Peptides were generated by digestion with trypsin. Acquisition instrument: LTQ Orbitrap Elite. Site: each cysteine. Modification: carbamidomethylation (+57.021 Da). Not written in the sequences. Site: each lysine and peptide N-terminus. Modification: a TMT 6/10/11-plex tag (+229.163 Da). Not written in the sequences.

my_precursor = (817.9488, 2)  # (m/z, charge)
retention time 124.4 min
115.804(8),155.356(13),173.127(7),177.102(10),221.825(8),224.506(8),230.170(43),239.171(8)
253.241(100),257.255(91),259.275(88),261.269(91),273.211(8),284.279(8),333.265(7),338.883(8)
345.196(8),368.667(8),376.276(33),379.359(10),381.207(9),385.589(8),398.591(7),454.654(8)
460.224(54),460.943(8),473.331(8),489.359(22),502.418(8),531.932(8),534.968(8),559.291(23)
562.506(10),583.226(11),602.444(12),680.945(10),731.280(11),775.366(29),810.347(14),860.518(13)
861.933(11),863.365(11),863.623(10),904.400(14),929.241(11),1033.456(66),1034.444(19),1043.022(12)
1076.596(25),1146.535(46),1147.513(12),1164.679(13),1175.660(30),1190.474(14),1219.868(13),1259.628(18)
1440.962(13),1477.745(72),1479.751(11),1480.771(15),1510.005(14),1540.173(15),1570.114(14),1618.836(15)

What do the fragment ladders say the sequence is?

Precursor m/z = 817.9488, charge = 2+, neutral mass = 1633.883 Da.

Start at 19.018 (water plus a proton) and follow the y series from the C-terminus:
y1 376.276: +357.258 = K(+229.16)
y2 489.359: +113.083 = L/I
y3 602.444: +113.085 = L/I
y5 860.518: +258.074 = possibly E + E
y7 1076.596: +216.078 = tentatively D + T, or E + S, order unknown
y8 1175.660: +99.064 = V
MH+ exceeds the last y ion by 459.23, corresponding to possibly D + D, after taking off the terminal +229.16

b series, reading in from the N-terminus, initial value a proton (1.007):
b1 345.196: +344.189 = D with the terminal +229.16
b2 460.224: +115.028 = D
b3 559.291: +99.067 = V
b5 775.366: +216.075 = tentatively D + T, or E + S, order unknown
b6 904.400: +129.034 = E
b7 1033.456: +129.056 = E
b8 1146.535: +113.079 = L/I
b9 1259.628: +113.093 = L/I
End of the b ladder to MH+ - H2O: 357.25 = K(+229.16)

Reading, N- to C-terminus: DDV<gap 216.075>EELLK (unresolved stretches are given as masses). L is written for L/I.

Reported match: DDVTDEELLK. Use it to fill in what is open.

The gap of 216.075 is TD, calculated 216.075.
The peptide's calculated mass is 1633.882 Da.

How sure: confident, 99%
Ions assigned: {"376.276": "y1", "489.359": "y2", "602.444": "y3", "860.518": "y5", "1076.596": "y7", "1175.660": "y8", "345.196": "b1", "460.224": "b2", "559.291": "b3", "775.366": "b5", "904.400": "b6", "1033.456": "b7", "1146.535": "b8", "1259.628": "b9", "230.170": "whole tag"}